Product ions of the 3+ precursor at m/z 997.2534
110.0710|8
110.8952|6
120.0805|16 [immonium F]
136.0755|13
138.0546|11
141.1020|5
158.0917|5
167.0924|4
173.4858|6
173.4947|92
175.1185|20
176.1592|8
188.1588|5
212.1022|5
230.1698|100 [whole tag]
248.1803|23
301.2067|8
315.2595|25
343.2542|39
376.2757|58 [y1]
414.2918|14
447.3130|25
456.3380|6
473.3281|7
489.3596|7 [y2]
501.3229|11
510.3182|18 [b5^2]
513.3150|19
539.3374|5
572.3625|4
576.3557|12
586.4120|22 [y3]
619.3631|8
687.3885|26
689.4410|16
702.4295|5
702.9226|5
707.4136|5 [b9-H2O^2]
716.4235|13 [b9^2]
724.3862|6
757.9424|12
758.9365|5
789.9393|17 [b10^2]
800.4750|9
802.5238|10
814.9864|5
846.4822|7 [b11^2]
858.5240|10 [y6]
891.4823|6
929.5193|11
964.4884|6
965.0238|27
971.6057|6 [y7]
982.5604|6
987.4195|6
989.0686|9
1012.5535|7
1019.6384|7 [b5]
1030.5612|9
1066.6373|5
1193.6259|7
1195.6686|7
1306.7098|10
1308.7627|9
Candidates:
1) [TMT6plex]-K[TMT6plex]AVFN[Deamidated]GLNQM[Oxidation]IVVELGTNPLK[TMT6plex]	0.85
PTMs: a TMT 6/10/11-plex tag on the N-terminus, a TMT 6/10/11-plex tag on K1, deamidation on N5, oxidation on M10 and a TMT 6/10/11-plex tag on K21 | Precursor mass error: +3.1 ppm | Matched intensity: 32% | Cleavages seen: 9 of 20 | Stretches of unproven order: K1-N5, G6-Q9, V12-E14, G16-N18

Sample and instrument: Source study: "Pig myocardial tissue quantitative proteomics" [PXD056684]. Sample: Sus scrofa domesticus. The sample was digested using trypsin. MS instrument: Orbitrap Fusion | fragmentation: HCD.